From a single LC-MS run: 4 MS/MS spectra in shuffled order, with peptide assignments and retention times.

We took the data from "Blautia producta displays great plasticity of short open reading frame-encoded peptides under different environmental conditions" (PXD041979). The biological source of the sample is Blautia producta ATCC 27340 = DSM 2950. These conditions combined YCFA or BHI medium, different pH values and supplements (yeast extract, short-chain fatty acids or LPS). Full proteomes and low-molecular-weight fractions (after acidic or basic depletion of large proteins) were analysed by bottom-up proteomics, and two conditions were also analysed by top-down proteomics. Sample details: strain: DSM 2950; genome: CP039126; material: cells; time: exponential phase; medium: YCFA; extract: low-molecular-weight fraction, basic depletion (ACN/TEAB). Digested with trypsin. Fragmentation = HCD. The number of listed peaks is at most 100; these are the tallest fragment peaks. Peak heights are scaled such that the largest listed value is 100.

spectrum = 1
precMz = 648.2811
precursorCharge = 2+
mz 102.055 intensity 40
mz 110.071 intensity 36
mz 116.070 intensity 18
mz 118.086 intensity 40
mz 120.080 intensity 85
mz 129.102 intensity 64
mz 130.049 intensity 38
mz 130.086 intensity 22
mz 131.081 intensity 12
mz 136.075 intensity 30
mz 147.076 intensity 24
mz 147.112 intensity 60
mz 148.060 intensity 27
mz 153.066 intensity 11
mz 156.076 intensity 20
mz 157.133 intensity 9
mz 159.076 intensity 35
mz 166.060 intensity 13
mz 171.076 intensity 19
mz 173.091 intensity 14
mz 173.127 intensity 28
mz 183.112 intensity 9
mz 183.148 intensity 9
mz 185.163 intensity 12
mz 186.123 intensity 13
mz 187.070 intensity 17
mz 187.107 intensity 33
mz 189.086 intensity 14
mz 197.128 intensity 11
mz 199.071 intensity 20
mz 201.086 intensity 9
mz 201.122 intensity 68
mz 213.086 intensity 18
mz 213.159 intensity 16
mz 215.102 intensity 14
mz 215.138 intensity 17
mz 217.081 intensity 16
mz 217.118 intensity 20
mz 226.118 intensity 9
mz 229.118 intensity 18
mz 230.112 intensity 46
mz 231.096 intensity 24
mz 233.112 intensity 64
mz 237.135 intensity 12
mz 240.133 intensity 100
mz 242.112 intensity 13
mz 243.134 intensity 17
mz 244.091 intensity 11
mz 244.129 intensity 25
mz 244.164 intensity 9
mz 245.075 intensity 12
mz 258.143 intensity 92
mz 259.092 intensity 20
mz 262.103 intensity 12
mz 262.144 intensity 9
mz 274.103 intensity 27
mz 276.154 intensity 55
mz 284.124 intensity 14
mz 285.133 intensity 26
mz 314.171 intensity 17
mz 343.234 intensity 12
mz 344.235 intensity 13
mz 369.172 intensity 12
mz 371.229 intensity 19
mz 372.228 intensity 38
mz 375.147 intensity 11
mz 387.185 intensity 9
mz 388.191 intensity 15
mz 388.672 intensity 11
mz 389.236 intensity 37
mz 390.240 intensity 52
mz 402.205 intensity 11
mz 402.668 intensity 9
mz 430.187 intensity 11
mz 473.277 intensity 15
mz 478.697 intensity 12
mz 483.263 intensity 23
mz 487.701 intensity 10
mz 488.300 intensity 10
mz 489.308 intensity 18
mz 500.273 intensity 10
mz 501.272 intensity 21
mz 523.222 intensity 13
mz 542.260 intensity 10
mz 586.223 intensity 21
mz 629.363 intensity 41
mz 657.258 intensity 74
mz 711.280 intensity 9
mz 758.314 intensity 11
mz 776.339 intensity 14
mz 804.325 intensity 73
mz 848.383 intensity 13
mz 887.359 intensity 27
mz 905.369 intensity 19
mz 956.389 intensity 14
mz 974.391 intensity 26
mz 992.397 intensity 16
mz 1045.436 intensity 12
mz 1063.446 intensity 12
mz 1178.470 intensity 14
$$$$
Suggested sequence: FHDGEAFTSADV
Estimated probability: 99%
Fragment ions: 118.09 y1; 233.11 y2; 285.13 b2; 586.22 b5; 657.26 b6; 804.33 b7; 402.67 b7^2+; 905.37 b8; 992.40 b9; 1063.45 b10; 1178.47 b11; 215.10 y2-H2O; 887.36 b8-H2O; 974.39 b9-H2O; 487.70 b9-H2O^2+; 1045.44 b10-H2O; 523.22 b10-H2O^2+; 274.10 int. SAD; 375.15 int. TSAD; 102.06 immonium E; 110.07 immonium H; 120.08 immonium F
Retention time: 63.3 min

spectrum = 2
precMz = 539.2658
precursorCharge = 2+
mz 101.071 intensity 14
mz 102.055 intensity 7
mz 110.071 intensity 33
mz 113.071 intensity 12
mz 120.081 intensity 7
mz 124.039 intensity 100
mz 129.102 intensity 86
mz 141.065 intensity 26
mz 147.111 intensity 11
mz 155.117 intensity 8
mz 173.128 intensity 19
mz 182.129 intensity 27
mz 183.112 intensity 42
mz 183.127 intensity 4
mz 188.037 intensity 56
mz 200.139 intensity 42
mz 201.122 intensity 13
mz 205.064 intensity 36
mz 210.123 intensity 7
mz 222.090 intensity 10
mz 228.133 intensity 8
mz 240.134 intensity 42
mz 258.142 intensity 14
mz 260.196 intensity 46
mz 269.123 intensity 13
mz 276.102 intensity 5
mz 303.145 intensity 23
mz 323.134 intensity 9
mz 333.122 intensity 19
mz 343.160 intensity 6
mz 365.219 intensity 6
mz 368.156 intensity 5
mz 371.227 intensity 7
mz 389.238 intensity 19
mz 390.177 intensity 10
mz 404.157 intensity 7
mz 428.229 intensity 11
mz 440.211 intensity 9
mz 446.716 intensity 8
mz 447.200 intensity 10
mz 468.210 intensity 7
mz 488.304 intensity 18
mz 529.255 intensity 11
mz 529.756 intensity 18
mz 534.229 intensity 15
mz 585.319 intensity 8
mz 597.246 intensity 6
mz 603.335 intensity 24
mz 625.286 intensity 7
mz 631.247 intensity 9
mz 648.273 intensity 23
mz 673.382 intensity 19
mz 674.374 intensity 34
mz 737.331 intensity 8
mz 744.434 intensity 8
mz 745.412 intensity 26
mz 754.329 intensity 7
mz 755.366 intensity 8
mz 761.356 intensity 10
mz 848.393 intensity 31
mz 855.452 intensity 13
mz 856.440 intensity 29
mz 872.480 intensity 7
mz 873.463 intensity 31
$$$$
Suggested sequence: GM(+15.99)QAAN(+0.98)VEKL
Estimated probability: 99%
Fragment ions: 260.20 y2; 389.24 y3; 488.30 y4; 603.34 y5; 674.37 y6; 745.41 y7; 873.46 y8; 205.06 b2; 333.12 b3; 404.16 b4; 371.23 y3-H2O; 585.32 y5-H2O; 855.45 y8-H2O; 856.44 y8-NH3; 428.23 y8-H2O^2+; 141.07 b2-CH4SO; 269.12 b3-CH4SO; 101.07 immonium Q; 102.06 immonium E
Retention time: 46.7 min

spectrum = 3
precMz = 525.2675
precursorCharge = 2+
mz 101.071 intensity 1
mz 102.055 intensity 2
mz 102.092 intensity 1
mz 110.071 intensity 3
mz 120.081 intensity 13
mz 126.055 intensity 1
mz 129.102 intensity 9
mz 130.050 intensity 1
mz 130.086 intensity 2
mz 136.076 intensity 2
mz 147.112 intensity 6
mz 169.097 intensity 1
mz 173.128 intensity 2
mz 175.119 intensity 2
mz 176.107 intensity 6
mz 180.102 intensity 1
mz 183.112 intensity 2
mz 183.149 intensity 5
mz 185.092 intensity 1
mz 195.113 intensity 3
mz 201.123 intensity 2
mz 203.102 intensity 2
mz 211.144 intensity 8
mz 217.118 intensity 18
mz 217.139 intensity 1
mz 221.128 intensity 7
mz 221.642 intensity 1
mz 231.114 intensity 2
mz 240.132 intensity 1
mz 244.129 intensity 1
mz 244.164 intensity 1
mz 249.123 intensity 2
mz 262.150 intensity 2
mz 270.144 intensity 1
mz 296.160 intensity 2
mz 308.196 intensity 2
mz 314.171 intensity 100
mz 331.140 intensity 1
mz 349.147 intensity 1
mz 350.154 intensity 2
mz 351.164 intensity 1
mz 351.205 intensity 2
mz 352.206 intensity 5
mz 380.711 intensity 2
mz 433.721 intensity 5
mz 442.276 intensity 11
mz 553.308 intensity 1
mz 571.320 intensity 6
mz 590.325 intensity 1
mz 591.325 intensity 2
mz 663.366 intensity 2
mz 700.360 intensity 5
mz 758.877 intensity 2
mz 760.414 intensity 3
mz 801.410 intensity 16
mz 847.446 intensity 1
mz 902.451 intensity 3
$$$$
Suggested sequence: FTTEQ(+0.98)PAVR
Estimated probability: 99%
Fragment ions: 175.12 y1; 442.28 y4; 221.64 y4^2+; 571.32 y5; 700.36 y6; 801.41 y7; 902.45 y8; 249.12 b2; 231.11 b2-H2O; 221.13 a2; 102.06 immonium E; 120.08 immonium F
Retention time: 39.7 min

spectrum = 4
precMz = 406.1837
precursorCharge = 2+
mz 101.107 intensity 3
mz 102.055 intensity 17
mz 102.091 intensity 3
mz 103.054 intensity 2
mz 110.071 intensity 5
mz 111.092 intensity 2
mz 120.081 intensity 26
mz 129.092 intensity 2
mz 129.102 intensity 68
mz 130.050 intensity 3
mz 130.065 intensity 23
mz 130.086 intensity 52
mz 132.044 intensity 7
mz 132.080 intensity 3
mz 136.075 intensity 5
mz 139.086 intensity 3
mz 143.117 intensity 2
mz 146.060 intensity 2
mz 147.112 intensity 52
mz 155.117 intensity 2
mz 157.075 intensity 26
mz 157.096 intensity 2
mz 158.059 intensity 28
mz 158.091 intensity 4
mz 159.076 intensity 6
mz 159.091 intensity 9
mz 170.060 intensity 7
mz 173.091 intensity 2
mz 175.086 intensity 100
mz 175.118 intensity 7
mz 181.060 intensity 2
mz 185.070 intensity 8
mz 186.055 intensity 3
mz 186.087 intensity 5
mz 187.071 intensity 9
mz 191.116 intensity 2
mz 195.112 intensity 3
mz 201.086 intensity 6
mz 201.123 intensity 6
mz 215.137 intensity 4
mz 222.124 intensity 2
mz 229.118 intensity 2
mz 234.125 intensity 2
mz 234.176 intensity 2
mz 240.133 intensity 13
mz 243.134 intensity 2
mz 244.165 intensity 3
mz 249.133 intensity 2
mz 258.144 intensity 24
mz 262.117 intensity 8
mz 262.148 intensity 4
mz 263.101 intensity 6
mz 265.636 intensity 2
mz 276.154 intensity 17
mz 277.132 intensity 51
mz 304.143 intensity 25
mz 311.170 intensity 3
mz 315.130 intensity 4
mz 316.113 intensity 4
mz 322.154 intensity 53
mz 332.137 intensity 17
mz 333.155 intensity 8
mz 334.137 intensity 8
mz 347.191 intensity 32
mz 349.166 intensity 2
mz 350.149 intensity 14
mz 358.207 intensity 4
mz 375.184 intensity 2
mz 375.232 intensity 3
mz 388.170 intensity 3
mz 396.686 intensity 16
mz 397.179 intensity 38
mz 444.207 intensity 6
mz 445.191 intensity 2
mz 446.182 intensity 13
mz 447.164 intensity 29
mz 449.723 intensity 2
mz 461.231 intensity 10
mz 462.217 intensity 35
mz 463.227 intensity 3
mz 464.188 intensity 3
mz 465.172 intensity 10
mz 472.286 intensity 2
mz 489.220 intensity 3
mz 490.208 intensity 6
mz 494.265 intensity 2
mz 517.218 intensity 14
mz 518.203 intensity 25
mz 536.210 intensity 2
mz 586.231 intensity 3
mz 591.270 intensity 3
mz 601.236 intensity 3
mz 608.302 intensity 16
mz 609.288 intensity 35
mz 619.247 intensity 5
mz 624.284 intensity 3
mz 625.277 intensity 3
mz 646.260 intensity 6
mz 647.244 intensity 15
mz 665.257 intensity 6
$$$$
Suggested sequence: FEGMAEK
Estimated probability: 85%
Runners-up: anything else (15%)
Fragment ions: 147.11 y1; 276.15 y2; 347.19 y3; 334.14 b3; 536.21 b5; 665.26 b6; 129.10 y1-H2O; 130.09 y1-NH3; 258.14 y2-H2O; 447.16 b4-H2O; 518.20 b5-H2O; 647.24 b6-H2O; 397.18 precursor-H2O^2+; 101.11 immonium K; 102.06 immonium E; 120.08 immonium F
Retention time: 44.8 min